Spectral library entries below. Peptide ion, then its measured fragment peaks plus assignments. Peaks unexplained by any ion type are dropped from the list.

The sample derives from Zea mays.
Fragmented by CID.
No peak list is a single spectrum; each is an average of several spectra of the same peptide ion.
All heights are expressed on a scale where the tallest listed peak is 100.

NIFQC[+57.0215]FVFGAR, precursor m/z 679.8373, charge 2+
200.14 17 <a2>
228.13 13 <b2>
303.17 11 <y3>
375.20 14 <b3>
450.24 31 <y4>
492.73 5 <y8^2>
503.25 7 <b4>
549.31 26 <y5>
557.75 6 <y9-NH3^2>
558.25 6 <y9-NH3^2 isotope>
566.27 19 <y9^2>
622.81 4 <y10^2>
663.28 6 <b5>
696.37 51 <y6>
856.40 100 <y7>
967.43 15 <y8-NH3>
984.46 76 <y8>
1114.50 7 <y9-NH3>
1131.53 84 <y9>
Estimated probability: 99%

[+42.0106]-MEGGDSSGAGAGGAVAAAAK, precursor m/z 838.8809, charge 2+
303.09 15 <b2>
359.11 30 <internal EGGD>
360.22 16 <y4>
431.25 22 <y5>
530.33 12 <y6>
532.16 19 <b5>
601.18 12 <b6-H2O>
601.36 5 <y7>
619.20 28 <b6>
658.38 16 <y8>
688.21 12 <b7-H2O>
715.40 74 <y9>
743.84 5 <y19-NH3^2>
745.23 30 <b8-H2O>
752.35 12 <y19^2>
763.24 5 <b8>
786.43 35 <y10>
816.26 4 <b9-H2O>
829.86 10 <precursor-H2O^2>
830.36 14 <precursor-NH3^2>
843.46 100 <y11>
914.49 25 <y12>
962.34 7 <b11>
971.51 65 <y13>
1058.55 32 <y14>
1145.58 15 <y15>
1260.59 5 <y16>
Estimated probability: 99%

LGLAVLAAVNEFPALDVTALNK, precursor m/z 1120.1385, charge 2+
445.27 25 <y4>
539.38 28 <a6>
546.32 36 <y5>
567.38 56 <b6>
638.41 81 <b7>
645.38 21 <y6>
709.45 100 <b8>
760.41 38 <y7>
808.52 100 <b9>
873.49 16 <y8>
922.56 27 <b10>
1041.58 87 <y10>
1051.60 45 <b11>
1111.61 33 <precursor-NH3^2>
1188.65 41 <y11>
1198.67 32 <b12>
1431.73 29 <y13>
Estimated probability: 99%

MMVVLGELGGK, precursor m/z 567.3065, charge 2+
235.09 19 <a2>
261.15 9 <y3>
263.08 26 <b2>
330.18 4 <internal MVV>
362.15 26 <b3>
374.23 16 <y4>
399.22 4 <internal VLGE>
433.22 5 <a4>
443.26 3 <internal MVVL>
461.22 9 <b4>
485.26 3 <y5-H2O>
503.27 9 <y5>
560.30 68 <y6>
574.30 3 <b5>
655.37 4 <y7-H2O>
673.38 99 <y7>
754.43 3 <y8-H2O>
772.45 100 <y8>
871.51 88 <y9>
1002.55 21 <y10>
Estimated probability: 99%

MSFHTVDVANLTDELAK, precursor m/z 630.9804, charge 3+
331.23 9 <y3>
409.67 11 <b7^2>
460.27 9 <y4>
575.30 37 <y5>
586.24 7 <b5-H2O>
604.25 9 <b5>
658.33 9 <y6-H2O>
676.34 100 <y6>
685.31 6 <b6-H2O>
703.31 12 <b6>
789.43 40 <y7>
800.33 10 <b7-H2O>
818.34 74 <b7>
885.45 7 <y8-H2O>
886.44 20 <y8-NH3>
889.41 11 <a8>
903.47 57 <y8>
917.41 43 <b8>
957.48 13 <y9-NH3>
974.51 16 <y9>
988.44 27 <b9>
1102.49 20 <b10>
Estimated probability: 99%

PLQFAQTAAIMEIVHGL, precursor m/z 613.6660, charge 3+
326.18 18 <y3>
445.21 22 <internal AIME>
538.33 16 <y5>
557.30 39 <b5>
558.30 14 <b5 isotope>
667.37 63 <y6>
668.38 24 <y6 isotope>
685.36 39 <b6>
780.40 17 <y7-H2O>
786.40 20 <b7>
798.40 100 <y7>
911.44 14 <b9-NH3>
928.47 32 <b9>
982.53 31 <y9>
Estimated probability: 99%